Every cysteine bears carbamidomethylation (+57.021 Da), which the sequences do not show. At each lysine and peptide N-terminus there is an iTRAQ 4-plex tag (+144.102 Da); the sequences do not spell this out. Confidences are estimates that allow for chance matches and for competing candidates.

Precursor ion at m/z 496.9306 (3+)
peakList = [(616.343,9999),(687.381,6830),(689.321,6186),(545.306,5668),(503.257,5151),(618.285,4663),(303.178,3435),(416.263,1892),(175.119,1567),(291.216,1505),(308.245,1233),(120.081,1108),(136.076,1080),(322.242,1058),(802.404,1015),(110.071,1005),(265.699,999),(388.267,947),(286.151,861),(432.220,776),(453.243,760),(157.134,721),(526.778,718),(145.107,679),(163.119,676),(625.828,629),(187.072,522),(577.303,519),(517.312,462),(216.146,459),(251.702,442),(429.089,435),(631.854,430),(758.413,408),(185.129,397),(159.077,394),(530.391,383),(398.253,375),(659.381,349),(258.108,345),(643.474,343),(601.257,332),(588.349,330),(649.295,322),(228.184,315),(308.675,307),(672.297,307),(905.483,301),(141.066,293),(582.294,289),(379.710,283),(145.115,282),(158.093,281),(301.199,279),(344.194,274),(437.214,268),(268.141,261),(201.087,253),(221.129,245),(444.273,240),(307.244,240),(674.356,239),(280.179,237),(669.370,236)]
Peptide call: ASLEAAIADAEQR, probability 99%
Modified residues: only the fixed ones; Matched intensity: 74%; Order taken from the database: E11-Q12
Fragment ions: 157.134 = int. AI-CO, 158.093 = y1-NH3, 159.077 = int. AD-CO, 175.119 = y1, 185.129 = int. AI, 187.072 = int. AD, 201.087 = int. EA, 216.146 = b1, 258.108 = int. EQ, 286.151 = y2-NH3, 303.178 = b2, 388.267 = a3, 398.253 = b3-H2O, 416.263 = b3, 432.220 = y3, 503.257 = y4, 517.312 = a4, 545.306 = b4, 588.349 = a5, 601.257 = y5-NH3, 616.343 = b5, 618.285 = y5, 659.381 = a6, 669.370 = b6-H2O, 672.297 = y6-NH3, 687.381 = b6, 689.321 = y6, 802.404 = y7

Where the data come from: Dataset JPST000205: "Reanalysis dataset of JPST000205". The specimen is from Homo sapiens. Conditions of this sample: strain: HCT116; material: cells; health: colorectal cancer; itraq mix: metastatic clone (116, 117) vs non-metastatic parent clone (114, 115). Proteolytic enzyme: trypsin. Spectra were acquired on LTQ Orbitrap Velos.